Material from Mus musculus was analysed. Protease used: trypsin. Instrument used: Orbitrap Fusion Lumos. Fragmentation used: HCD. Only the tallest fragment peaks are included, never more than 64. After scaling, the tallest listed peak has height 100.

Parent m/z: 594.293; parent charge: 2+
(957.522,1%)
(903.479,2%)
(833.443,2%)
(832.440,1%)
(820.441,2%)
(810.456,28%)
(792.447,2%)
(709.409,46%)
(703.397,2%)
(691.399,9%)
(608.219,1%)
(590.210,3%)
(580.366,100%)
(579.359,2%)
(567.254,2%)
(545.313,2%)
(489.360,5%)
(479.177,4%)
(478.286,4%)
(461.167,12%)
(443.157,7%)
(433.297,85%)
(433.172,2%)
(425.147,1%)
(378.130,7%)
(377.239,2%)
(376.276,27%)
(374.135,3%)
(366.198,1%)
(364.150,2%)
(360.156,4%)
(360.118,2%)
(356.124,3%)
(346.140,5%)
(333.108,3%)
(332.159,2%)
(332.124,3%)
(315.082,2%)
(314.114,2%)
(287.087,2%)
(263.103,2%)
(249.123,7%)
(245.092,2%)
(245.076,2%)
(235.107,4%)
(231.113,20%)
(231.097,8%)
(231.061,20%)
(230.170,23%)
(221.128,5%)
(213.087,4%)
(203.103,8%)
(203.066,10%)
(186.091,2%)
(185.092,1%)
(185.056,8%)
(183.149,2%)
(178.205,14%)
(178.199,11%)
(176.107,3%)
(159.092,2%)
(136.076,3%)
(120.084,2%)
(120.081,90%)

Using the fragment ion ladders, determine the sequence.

The precursor ion (m/z 594.293, charge 2+) has a neutral mass of 1186.571 Da.

y ladder from the C-terminus, baseline water + proton = 19.018:
y1 376.276: +357.258 = K(+229.16)
y2 433.297: +57.021 = G
y3 580.366: +147.069 = F
y4 709.409: +129.043 = E
y5 810.456: +101.047 = T
y6 957.522: +147.066 = F
Gap between the last y ion and the whole peptide (MH+): 230.06 = perhaps D + D

b ladder as read from the N-terminus, with a proton (1.007) as the base:
b2 231.061: +230.054 = perhaps D + D
b3 378.130: +147.069 = F
b4 479.177: +101.047 = T
b5 608.219: +129.042 = E
Interval from the last b ion to the full peptide (MH+ less H2O): 561.35 = an open gap

That gives (230.054 Da)FTEFGK(tmt); these steps do not settle the rest.

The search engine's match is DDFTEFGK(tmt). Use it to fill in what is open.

- DD: calculated 230.054, observed 230.054
The whole peptide comes to 1186.571 Da, against 1186.571 measured.

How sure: 99%
Explained peaks: 120.081 Imm-F | 203.066 a2+ | 203.103 int. TE-CO | 213.087 int. TE-H2O | 221.128 int. FT-CO | 230.170 tag ion | 231.061 b2+ | 231.097 int. TE | 231.113 int. FT-H2O | 235.107 int. DF-CO | 249.123 int. FT | 263.103 int. DF | 346.140 int. DFT-H2O | 360.118 b3-H2O+ | 364.150 int. DFT | 376.276 y1+ | 378.130 b3+ | 433.297 y2+ | 461.167 b4-H2O+ | 479.177 b4+ | 580.366 y3+ | 590.210 b5-H2O+ | 608.219 b5+ | 691.399 y4-H2O+ | 709.409 y4+ | 792.447 y5-H2O+ | 810.456 y5+ | 957.522 y6+